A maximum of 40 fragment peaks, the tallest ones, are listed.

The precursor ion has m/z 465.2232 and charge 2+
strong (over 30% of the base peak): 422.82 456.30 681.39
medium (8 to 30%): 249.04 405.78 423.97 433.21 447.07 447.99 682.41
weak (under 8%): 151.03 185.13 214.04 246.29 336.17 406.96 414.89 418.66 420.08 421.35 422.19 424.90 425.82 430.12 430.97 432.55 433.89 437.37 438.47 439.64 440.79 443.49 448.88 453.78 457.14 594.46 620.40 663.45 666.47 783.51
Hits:
#1 TM[Oxidation]SGYQVK | 99%
PTMs: oxidation on M2
Elemental formula: C39H64N10O14S
Precursor error: -0.6 ppm
Residues the ladder does not order: G4-Q6
Ions assigned: 456.30 -> precursor-H2O 2+ | 681.39 -> y6 | 682.41 -> y6 isotope | 405.78 -> y7-H2O 2+ | 249.04 -> b2 | 414.89 -> y7 2+ | 594.46 -> y5 | 783.51 -> b7 | 663.45 -> y6-H2O | 336.17 -> b3 | 246.29 -> y2

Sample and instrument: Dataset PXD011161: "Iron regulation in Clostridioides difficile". This sample is of Clostridioides difficile 050-P50-2011 origin. Sample details: material: cells (cytoplasmic proteome); genotype: wild type; treatment: high iron; dose: 15 µM iron; time: exponential growth phase; medium: Clostridium difficile minimal medium (CDMM). The digesting enzyme was trypsin. MS2 spectra: CID, acquired on LTQ Orbitrap Elite. Low-resolution MS/MS; allow 0.5 m/z on fragment masses.